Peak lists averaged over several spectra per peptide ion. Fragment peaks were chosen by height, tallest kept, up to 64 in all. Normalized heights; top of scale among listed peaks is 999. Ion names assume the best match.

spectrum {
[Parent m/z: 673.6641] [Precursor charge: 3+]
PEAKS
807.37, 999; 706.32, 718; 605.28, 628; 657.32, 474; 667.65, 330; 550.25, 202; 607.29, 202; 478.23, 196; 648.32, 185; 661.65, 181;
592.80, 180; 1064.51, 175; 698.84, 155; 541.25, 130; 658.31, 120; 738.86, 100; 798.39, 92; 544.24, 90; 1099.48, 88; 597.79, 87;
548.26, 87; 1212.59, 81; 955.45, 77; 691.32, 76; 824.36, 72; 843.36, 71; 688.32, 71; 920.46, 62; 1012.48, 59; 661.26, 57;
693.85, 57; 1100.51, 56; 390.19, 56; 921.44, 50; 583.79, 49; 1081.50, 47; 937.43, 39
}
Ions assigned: {"y3": 390.19, "y5": 548.26, "y6": 605.28, "y7": 706.32, "y8": 807.37, "y9": 920.46, "y11": 1064.51, "b4": 544.24, "b8": 955.45, "b8++": 478.23, "b9": 1012.48, "b10": 1099.48, "b10++": 550.25, "b11": 1212.59, "b12++": 657.32, "y7-H2O": 688.32, "y16-NH3++": 798.39, "b7-H2O": 824.36, "b8-H2O": 937.43, "b10-H2O": 1081.50, "b10-H2O++": 541.25, "b11-H2O++": 597.79, "b12-H2O++": 648.32, "b13-H2O++": 698.84, "p-H2O+++": 667.65}
Peptide call: YKDHPNSLGSLTTGGTQDK, 99%
PTMs: none
Formula: C85H135N25O32
Monoisotopic mass: 2017.9705 Da
Intensity explained: 81%
Cleavages seen: 9 of 18

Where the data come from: Source organism: Zea mays. Acquired with CID fragmentation.